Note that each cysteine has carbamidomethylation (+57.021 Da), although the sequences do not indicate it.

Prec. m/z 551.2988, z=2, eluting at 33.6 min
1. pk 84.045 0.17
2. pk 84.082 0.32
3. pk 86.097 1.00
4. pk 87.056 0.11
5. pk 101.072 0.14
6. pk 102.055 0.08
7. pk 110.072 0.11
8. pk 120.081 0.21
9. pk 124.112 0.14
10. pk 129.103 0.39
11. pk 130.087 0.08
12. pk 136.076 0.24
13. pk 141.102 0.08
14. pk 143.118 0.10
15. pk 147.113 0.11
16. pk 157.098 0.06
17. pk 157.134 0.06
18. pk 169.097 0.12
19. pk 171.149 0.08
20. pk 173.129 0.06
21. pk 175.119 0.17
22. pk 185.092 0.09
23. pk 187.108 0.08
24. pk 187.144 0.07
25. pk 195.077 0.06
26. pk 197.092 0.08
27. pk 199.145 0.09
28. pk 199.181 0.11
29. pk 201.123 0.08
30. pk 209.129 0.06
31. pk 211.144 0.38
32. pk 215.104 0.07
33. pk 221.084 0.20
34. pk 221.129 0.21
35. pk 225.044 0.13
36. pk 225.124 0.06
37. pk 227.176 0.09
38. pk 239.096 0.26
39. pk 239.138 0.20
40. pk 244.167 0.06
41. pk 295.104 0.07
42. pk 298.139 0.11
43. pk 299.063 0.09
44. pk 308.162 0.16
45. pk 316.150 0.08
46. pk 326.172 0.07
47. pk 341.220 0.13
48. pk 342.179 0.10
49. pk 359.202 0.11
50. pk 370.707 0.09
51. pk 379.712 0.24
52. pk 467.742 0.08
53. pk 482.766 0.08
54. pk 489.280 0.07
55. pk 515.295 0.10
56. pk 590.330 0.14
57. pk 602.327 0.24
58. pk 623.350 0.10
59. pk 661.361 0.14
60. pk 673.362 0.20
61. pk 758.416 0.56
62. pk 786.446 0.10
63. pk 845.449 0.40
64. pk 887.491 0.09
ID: (+26)-TSTLASGVPSR
Match confidence: 80%
What each peak is: immonium L/I = 86.097, y_1+ = 175.119, a_2+ = 187.108, b_2-H2O+ = 197.092, b_2+ = 215.104, b_3-H2O+ = 298.139, b_3+ = 316.150, y_3-NH3+ = 342.179, y_3+ = 359.202, y_5+ = 515.295, y_6+ = 602.327, y_7+ = 673.362, y_8+ = 786.446, y_9+ = 887.491

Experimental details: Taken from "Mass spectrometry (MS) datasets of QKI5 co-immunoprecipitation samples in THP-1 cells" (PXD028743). This one is from Homo sapiens. Co-immunoprecipitation of the RNA-binding protein QKI5 from nuclear lysates of THP-1 monocytic leukemia cells, followed by LC-MS/MS, to identify QKI5-interacting proteins. QKI5 pull-downs are compared with an IgG control pull-down. Sample details: strain: THP-1; material: nuclear lysate; treatment: anti-QKI5 immunoprecipitation. Digestion: trypsin. Mass spectrometer: Q Exactive. Fragmentation method: HCD.